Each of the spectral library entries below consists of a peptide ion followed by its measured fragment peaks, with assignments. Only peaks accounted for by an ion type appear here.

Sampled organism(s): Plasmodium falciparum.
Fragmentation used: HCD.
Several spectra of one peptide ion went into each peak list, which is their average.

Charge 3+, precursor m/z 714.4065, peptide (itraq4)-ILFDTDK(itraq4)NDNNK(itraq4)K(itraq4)
145.11 [16] tag ion
291.22 [21] y1
371.28 [5] b2
387.25 [6] K(itraq4)N internal
387.74 [5] y4-NH3++
396.25 [34] y4++
502.27 [6] y6-NH3++
561.33 [8] b7++
563.41 [7] y2
618.34 [5] b8++
633.37 [42] b4
638.38 [12] y7-NH3++
646.89 [100] y7++
675.86 [11] b9++
708.73 [19] parent-NH3+++
746.41 [6] y9-NH3++
754.92 [31] y9++
791.50 [17] y4
803.93 [6] y10-NH3++
812.44 [17] y10++
849.45 [13] b6
885.97 [20] y11++
933.50 [5] y12-H2O++
934.00 [7] y12-NH3++
942.51 [40] y12++
1020.56 [5] y6
Confidence in the match: 99%

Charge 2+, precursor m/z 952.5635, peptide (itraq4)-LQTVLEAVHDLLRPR
110.07 [88] imm. H
145.11 [86] tag ion
175.12 [84] y1
230.20 [21] a1
258.19 [51] b1
272.17 [35] y2
386.25 [37] b2
469.29 [52] b3-H2O
487.30 [46] b3
568.36 [36] b4-H2O
586.37 [37] b4
654.44 [80] y5
699.45 [32] b5
828.50 [35] b6
899.53 [26] b7
943.56 [54] parent-H2O++
944.06 [100] parent-NH3++
Confidence in the match: 99%

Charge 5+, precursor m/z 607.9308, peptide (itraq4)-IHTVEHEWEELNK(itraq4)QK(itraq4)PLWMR
110.07 [100] imm. H
145.11 [52] tag ion
159.09 [53] imm. W
175.12 [58] y1
221.10 [31] HT-H2O internal
239.11 [39] HT internal
248.65 [22] b3++
249.10 [36] EH-H2O internal
258.19 [18] b1
267.11 [63] EH internal
362.71 [22] b5++
395.25 [32] b2
431.24 [70] b6++
478.29 [39] b3-H2O
492.24 [25] y3
495.76 [50] b7++
496.30 [30] b3
534.66 [19] y10+++
534.99 [21] y10+++ 13C
577.36 [26] b4-H2O
577.67 [23] y11+++
595.37 [18] b4
604.53 [50] parent-NH3^5
604.73 [39] parent-NH3^5 13C
604.93 [22] parent-NH3^5 13C2
620.69 [19] y12+++
621.02 [28] y12+++ 13C
682.71 [74] y13+++
687.92 [20] y8++
702.38 [83] y5
724.41 [73] b5
725.73 [42] y14+++
744.94 [31] y9++
771.41 [28] y15+++
801.48 [21] y10++
801.99 [23] y10++ 13C
866.00 [30] y11++
866.51 [37] y11++ 13C
930.53 [46] y12++
1023.57 [32] y13++
1088.09 [23] y14++
Confidence in the match: 99%

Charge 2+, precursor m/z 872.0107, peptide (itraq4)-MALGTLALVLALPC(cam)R
145.11 [43] tag ion
175.12 [32] y1
248.16 [27] a1
276.15 [48] b1
319.19 [8] a2
347.19 [74] b2
415.18 [48] y3-NH3
432.20 [62] y3
432.28 [49] a3
460.27 [78] b3
517.29 [57] b4
528.26 [9] y4-NH3
545.29 [24] y4
600.33 [50] b5-H2O
616.32 [34] y5
618.34 [36] b5
713.41 [27] b6-H2O
729.41 [48] y6
731.42 [35] b6
802.46 [61] b7
828.48 [50] y7
863.01 [12] parent-H2O++
863.51 [16] parent-H2O++ 13C
915.55 [34] b8
941.56 [56] y8
1012.60 [89] y9
1125.68 [44] y10
1198.73 [8] b11
1226.73 [22] y11
1283.75 [100] y12
1396.84 [28] y13
1397.84 [31] y13 13C
1467.87 [41] y14
Confidence in the match: 99%